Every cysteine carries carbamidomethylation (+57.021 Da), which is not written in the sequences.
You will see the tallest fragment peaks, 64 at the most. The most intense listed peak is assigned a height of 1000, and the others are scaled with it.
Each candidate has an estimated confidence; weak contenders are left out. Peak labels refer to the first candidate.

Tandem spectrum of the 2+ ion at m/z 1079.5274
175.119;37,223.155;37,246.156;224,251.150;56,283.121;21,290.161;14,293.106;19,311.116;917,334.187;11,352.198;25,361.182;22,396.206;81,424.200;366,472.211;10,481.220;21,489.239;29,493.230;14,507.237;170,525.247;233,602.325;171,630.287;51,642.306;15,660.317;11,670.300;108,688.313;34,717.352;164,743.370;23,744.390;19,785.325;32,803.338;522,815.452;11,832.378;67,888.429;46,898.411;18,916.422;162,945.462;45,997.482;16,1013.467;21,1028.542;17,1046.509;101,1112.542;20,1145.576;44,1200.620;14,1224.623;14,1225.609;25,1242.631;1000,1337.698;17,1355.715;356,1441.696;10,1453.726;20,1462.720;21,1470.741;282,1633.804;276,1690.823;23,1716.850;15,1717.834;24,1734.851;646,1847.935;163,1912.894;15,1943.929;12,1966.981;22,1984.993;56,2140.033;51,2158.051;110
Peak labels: 175.119 (y_1), 246.156 (y_2), 361.182 (y_3), 489.239 (y_4), 602.325 (y_5), 717.352 (y_6), 832.378 (y_7), 945.462 (y_8), 1046.509 (y_9), 1145.576 (y_10), 1242.631 (y_11), 1355.715 (y_12), 1470.741 (y_13), 1633.804 (y_14), 1734.851 (y_15), 1847.935 (y_16), 1984.993 (y_17), 311.116 (b_2), 424.200 (b_3), 525.247 (b_4), 688.313 (b_5), 803.338 (b_6), 916.422 (b_7), 1013.467 (b_8), 1112.542 (b_9), 1441.696 (b_12), 1912.894 (b_16), 472.211 (y_4-NH3), 1224.623 (y_11-H2O), 1225.609 (y_11-NH3), 1337.698 (y_12-H2O), 1453.726 (y_13-NH3), 1716.850 (y_15-H2O), 1717.834 (y_15-NH3), 1966.981 (y_17-H2O), 293.106 (b_2-H2O), 507.237 (b_4-H2O), 670.300 (b_5-H2O), 785.325 (b_6-H2O), 898.411 (b_7-H2O), 283.121 (a_2), 396.206 (a_3), 660.317 (a_5), 888.429 (a_7), 2158.051 (precursor), 223.155 (internal HI-CO), 251.150 (internal HI), 334.187 (internal HIT-H2O), 352.198 (internal HIT), 493.230 (internal ITYD)
Proposed peptide: [+42.0106]-MHITYDLPVTIDDIQDAR
Confidence: high, 99%
Next best: none in contention
Modified residues: acetylation on the N-terminus; Formula: C94H148N24O32S; Calculated monoisotopic mass: 2157.0412 Da; Error: -0.5 ppm; Explained intensity: 96%; Bonds covered: 17 of 17; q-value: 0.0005; From protein: L-threonine dehydratase catabolic TdcB (tdcB, A0A7H8UFS6); Protein positions: 1-18; Observed mass: 2157.040 Da; Order not shown by the fragments: none

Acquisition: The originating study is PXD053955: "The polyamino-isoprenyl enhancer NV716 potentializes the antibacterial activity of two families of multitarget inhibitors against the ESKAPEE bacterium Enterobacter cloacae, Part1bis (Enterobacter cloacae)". organism=Enterobacter cloacae. Sample conditions: strain: ATCC 23355; material: cell lysate; extract: streptavidin enrichment of click-labelled proteins. Peptides were generated by digestion with trypsin. Acquisition was done on Q Exactive Plus. Multiply charged fragments may be listed at their singly charged m/z, since the data were charge-deconvoluted.